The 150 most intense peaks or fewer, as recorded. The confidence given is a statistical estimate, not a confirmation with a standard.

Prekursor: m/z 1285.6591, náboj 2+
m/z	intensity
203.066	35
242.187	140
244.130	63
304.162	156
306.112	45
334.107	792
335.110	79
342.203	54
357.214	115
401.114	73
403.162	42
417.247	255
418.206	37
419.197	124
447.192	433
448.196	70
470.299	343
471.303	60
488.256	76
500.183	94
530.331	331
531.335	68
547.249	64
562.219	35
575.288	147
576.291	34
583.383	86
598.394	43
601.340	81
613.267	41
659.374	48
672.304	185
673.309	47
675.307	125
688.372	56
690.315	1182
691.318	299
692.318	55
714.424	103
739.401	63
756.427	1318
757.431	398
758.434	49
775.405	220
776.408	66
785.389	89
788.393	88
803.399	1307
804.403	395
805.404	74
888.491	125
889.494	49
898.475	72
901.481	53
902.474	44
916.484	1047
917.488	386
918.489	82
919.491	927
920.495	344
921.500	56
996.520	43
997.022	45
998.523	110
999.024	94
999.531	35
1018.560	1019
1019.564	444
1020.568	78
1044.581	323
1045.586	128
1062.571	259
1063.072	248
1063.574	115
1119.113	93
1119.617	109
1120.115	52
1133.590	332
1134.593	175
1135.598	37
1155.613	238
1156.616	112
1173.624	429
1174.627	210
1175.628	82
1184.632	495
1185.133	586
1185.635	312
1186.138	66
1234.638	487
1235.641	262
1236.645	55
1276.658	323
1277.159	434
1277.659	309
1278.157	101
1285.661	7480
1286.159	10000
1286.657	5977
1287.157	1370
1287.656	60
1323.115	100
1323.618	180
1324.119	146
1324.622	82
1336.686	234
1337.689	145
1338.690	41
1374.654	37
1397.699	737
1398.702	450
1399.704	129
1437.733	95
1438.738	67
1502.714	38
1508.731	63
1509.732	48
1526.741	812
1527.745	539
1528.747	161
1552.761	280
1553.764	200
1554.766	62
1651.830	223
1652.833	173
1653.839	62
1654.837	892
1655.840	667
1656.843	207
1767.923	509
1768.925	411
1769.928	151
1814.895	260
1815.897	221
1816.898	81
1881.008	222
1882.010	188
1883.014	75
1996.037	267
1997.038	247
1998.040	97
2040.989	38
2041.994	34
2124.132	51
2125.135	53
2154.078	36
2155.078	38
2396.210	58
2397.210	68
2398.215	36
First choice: SDMLKDIIKEYTDVYPEIIER
Match confidence: firm, 99%
Other possibilities: nothing close
Modifications: none; Elemental formula: C115H184N26O38S; Precursor error: +2.0 ppm; Intensity explained: 97%; Protein's organism: Homo sapiens; Stretches of unproven order: S1-D2
Assignments:
1286.16 parent^2+ M+1
1285.66 parent^2+
1286.66 parent^2+ M+2
1287.16 parent^2+ M+3
756.43 y6
803.40 b7
690.32 b6
916.48 b8
1018.56 y8
919.49 y7
1654.84 y13
1526.74 y12
334.11 b3
1397.70 y11
1655.84 y13 M+1
1185.13 y19^2+ M+1
1527.75 y12 M+1
1767.92 y14
1184.63 y19^2+
1234.64 y10
1398.70 y11 M+1
1019.56 y8 M+1
1277.16 parent-H2O^2+ M+1
447.19 b4
1173.62 b10
1768.93 y14 M+1
757.43 y6 M+1
804.40 b7 M+1
917.49 b8 M+1
920.50 y7 M+1
470.30 int(LKDI)
1133.59 y9
530.33 y4
1044.58 b9
1276.66 parent-H2O^2+
1185.64 y19^2+ M+2
1277.66 parent-H2O^2+ M+2
691.32 b6 M+1
1552.76 b13
1996.04 y16
1235.64 y10 M+1
1814.90 b15
1062.57 y17^2+
417.25 y3
1063.07 y17^2+ M+1
1997.04 y16 M+1
1155.61 b10-H2O
1336.69 b11
1651.83 b14
1881.01 y15
1815.90 b15 M+1
775.41 a7
1174.63 b10 M+1
1656.84 y13 M+2
1553.76 b13 M+1
1882.01 y15 M+1
672.30 b6-H2O
1134.59 y9 M+1
1652.83 b14 M+1
1528.75 y12 M+2
304.16 y2
1769.93 y14 M+2
575.29 b5
1337.69 b11 M+1
242.19 int(LK)
1399.70 y11 M+2
1045.59 b9 M+1
888.49 a8
419.20 a4
1063.57 y17^2+ M+2
357.21 int(LKD)
1156.62 b10-H2O M+1
998.52 y16^2+
1119.62 y18^2+ M+1
1278.16 parent-H2O^2+ M+3
1998.04 y16 M+2
1437.73 b12
999.02 y16^2+ M+1
1119.11 y18^2+
785.39 b7-H2O
918.49 b8 M+2
1175.63 b10 M+2
1816.90 b15 M+2
335.11 b3 M+1
1020.57 y8 M+2
488.26 int(DMLK)
1883.01 y15 M+2
805.40 b7 M+2
898.48 b8-H2O
448.20 b4 M+1
531.34 y4 M+1
2397.21 b20 M+1
1438.74 b12 M+1
1186.14 y19^2+ M+3
776.41 a7 M+1
739.40 y6-NH3
244.13 int(KD)
1508.73 y12-H2O
1554.77 b13 M+2
1653.84 b14 M+2
471.30 int(LKDI) M+1
2396.21 b20
921.50 y7 M+2
1236.65 y10 M+2
692.32 b6 M+2
342.20 int(DII)
901.48 y7-H2O
2125.14 y17 M+1
1120.12 y18^2+ M+2
2124.13 y17
758.43 y6 M+2
889.49 a8 M+1
659.37 y5
1509.73 y12-H2O M+1
673.31 b6-H2O M+1
306.11 a3
1338.69 b11 M+2
2155.08 b18 M+1
2040.99 b17
1135.60 y9 M+2
2154.08 b18
2398.22 b20 M+2
203.07 b2
999.53 y16^2+ M+2
576.29 b5 M+1
2041.99 b17 M+1

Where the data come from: Species of origin: Homo sapiens. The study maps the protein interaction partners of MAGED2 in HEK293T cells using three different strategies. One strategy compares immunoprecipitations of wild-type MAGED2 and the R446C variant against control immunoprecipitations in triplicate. Sample conditions: strain: HEK293T; material: cells; treatment: MAGED2 R446C bait; genotype: MAGED2 R446C. Digestion was done with trypsin. The peptide ions were fragmented by HCD.